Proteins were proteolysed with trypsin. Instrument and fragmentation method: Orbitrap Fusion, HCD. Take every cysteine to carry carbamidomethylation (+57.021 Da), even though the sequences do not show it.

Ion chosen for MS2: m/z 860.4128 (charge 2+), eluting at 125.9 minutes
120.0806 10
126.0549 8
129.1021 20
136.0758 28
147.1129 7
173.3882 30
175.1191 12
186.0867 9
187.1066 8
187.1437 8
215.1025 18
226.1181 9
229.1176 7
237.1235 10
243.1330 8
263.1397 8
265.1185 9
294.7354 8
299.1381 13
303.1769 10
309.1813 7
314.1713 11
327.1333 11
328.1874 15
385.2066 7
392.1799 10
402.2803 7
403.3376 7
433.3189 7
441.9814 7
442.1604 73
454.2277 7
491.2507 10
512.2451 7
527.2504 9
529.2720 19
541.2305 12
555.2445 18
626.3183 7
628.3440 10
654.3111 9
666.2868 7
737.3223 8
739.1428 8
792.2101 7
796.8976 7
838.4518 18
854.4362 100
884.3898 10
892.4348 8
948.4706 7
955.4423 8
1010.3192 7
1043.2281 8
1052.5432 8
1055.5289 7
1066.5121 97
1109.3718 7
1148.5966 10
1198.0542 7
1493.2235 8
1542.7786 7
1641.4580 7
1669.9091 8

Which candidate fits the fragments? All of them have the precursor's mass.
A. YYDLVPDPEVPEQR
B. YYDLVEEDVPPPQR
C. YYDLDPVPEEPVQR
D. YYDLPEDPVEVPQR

A. Matched fragment ions of the b and y series: 10 for A, 7 for B, 7 for C and 6 for D.

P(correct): 0.99
Interpreted peaks:
- 175.1191: y1
- 303.1769: y2
- 529.2720: y4
- 628.3440: y5
- 854.4362: y7
- 1066.5121: y9
- 327.1333: b2
- 442.1604: b3
- 555.2445: b4
- 654.3111: b5
- 512.2451: y4-NH3
- 299.1381: a2
- 527.2504: a4
- 626.3183: a5
- 229.1176: int DL
- 328.1874: int DLV
- 392.1799: int YDL
- 454.2277: int VPEQ
- 491.2507: int YDLV
- 136.0758: imm Y